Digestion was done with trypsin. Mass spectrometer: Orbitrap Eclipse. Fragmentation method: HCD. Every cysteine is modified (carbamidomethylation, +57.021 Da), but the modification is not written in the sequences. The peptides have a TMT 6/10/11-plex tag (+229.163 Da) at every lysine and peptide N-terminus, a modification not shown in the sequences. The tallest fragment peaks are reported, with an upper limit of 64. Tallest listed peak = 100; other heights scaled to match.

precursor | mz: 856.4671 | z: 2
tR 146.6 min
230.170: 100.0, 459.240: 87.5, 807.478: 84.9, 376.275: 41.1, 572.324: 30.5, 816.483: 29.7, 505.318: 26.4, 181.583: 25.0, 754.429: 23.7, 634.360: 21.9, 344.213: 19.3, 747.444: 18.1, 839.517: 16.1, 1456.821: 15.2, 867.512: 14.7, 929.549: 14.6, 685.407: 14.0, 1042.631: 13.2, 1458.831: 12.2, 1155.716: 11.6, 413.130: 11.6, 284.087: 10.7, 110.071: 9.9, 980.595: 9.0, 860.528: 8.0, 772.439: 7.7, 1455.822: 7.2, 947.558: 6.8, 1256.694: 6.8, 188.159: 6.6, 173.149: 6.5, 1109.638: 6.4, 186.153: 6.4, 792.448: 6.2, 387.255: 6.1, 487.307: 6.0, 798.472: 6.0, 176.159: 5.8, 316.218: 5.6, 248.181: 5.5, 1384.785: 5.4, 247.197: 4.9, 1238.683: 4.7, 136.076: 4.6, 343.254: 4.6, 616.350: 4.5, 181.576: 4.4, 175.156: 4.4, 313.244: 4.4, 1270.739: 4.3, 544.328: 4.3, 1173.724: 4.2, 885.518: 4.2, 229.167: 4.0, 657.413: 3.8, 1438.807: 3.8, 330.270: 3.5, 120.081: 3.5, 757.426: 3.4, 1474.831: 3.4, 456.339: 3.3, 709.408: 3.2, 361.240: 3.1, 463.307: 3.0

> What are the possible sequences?
  NDLLS[Phospho]IIEEK (0.99)

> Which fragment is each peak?
tag ion = 230.170, b2 = 459.240, parent-98^2+ = 807.478, y1 = 376.275, b3 = 572.324, y2 = 505.318, b5-98 = 754.429, y3 = 634.360, b1 = 344.213, y4 = 747.444, b6-98 = 867.512, y6-98 = 929.549, b4 = 685.407, y7-98 = 1042.631, y8-98 = 1155.716, b7-98 = 980.595, y5 = 860.528, b8-98 = 1109.638, y2-18 = 487.307, a1 = 316.218, b9-98 = 1238.683, y3-18 = 616.350, y9-98 = 1270.739, a3 = 544.328, a4 = 657.413

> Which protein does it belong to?
Uncharacterized protein (PF3D7_1435600, Q8ILA8), residues 968 to 977.

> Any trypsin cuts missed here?
No missed sites.